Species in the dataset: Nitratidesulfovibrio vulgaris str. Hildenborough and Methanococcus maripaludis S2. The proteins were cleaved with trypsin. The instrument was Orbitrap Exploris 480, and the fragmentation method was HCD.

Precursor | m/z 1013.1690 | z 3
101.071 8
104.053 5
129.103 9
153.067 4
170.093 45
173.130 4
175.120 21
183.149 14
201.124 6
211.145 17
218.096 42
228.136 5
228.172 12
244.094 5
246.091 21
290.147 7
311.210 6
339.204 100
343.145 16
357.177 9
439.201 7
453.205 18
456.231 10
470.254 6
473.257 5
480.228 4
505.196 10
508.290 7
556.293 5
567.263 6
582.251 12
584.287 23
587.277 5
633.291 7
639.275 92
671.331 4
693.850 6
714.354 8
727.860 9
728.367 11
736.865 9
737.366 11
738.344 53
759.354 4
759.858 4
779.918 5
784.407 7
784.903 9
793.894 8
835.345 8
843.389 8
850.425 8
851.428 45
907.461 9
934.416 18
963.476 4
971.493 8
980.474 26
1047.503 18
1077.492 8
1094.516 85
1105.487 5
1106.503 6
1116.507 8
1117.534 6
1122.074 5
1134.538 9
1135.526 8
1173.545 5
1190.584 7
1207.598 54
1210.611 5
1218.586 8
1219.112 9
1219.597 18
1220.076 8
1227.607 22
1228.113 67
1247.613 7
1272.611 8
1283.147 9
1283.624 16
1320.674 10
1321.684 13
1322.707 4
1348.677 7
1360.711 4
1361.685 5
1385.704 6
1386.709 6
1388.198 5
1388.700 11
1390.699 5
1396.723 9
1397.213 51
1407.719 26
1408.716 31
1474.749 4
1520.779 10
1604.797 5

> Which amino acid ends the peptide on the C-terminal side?
The residue is arginine (R).

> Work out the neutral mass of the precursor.
With 1.00728 as the proton mass, (m/z − 1.00728) × 3 = 3036.485 Da.

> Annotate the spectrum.
175.120 [y(1) +R] | 290.147 [y(2) +D] | 582.251 [y(4) +EY] | 639.275 [y(5) +G] | 738.344 [y(6) +V] | 851.428 [y(7) +L] | 980.474 [y(8) +E] | 1094.516 [y(9) +N] | 1207.598 [y(10) +L] | 1320.674 [y(11) +I] | 1407.719 [y(12) +S] | 1227.607 [y(21)(2+)] | 246.091 [b(2) +NM] | 343.145 [b(3) +P] | 456.231 [b(4) +L] | 584.287 [b(5) +Q] | 759.354 [b(13)(2+)] | 1077.492 [y(9)-NH3] | 1390.699 [y(12)-NH3] | 1388.198 [y(24)-NH3(2+)] | 439.201 [b(4)-NH3] | 567.263 [b(5)-NH3] | 218.096 [a(2)] | 556.293 [a(5)] | 173.130 [int(IS-CO)] | 183.149 [int(PL-CO)] | 201.124 [int(IS)] | 211.145 [int(PL)] | 228.136 [int(LN)] | 244.094 [int(NE)] | 339.204 [int(PLQ)] | 357.177 [int(LNE)] | 505.196 [int(PDYE)] | 633.291 [int(PDYEK)] | 101.071 [imm. Q] | 104.053 [imm. M] | 759.858 [b(13)(2+) M+1] | 1321.684 [y(11) M+1] | 1388.700 [y(24)-NH3(2+) M+1] | 1408.716 [y(12) M+1]

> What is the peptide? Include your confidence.
NMPLQPDYEKSDVISILNELVGEYDR
Posterior probability: 99%

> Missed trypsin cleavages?
1; cleavage was missed after K10.